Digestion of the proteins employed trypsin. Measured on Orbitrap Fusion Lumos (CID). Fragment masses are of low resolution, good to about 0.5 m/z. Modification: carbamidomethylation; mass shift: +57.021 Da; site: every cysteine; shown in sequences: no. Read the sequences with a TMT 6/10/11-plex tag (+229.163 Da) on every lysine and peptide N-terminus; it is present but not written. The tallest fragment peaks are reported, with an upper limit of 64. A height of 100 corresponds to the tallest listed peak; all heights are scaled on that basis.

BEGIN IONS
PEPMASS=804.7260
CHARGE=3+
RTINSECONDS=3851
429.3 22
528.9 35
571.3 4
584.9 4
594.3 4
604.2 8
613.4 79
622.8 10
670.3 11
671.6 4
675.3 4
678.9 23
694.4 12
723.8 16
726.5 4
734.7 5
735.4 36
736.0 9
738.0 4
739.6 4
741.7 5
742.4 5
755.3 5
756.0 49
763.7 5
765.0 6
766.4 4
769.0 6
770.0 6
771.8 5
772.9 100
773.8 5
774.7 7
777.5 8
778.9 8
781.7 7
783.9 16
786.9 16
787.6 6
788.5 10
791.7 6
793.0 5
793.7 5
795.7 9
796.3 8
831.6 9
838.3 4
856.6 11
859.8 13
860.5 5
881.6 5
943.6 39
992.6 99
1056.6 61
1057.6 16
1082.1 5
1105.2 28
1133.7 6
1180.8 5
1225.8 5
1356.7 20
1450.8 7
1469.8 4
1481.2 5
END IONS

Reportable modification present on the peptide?
Nope.

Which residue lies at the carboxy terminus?
That is glutamine (Q).

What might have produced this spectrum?
YYAQTSPQGMPQHPPAPQGQ
Match confidence: 99%

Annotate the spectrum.
429.3 is y4; 528.9 is y10 2+; 594.3 is y11 2+; 613.4 is b9 2+; 622.8 is y12 2+; 678.9 is b10 2+; 694.4 is y7; 735.4 is y14 2+; 770.0 is y15-H2O 2+; 778.9 is y15 2+; 791.7 is b12 2+; 831.6 is y8; 856.6 is b5; 859.8 is b13 2+; 943.6 is b6; 992.6 is b16 2+; 1056.6 is y10; 1057.6 is y10 M+1; 1105.2 is b18 2+; 1133.7 is b19 2+; 1225.8 is b9; 1356.7 is b10; 1469.8 is y14

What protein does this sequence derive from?
Far upstream element-binding protein 1 (FUBP1, Q96AE4), residues 625 to 644.

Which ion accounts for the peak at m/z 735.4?
The peak at m/z 735.4 comes from y14 2+, that is, the last 14 residues (PQGMPQHPPAPQGQ), charge 2+.

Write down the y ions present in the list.
y4, y7, y8, y10, y11, y12, y14 and y15.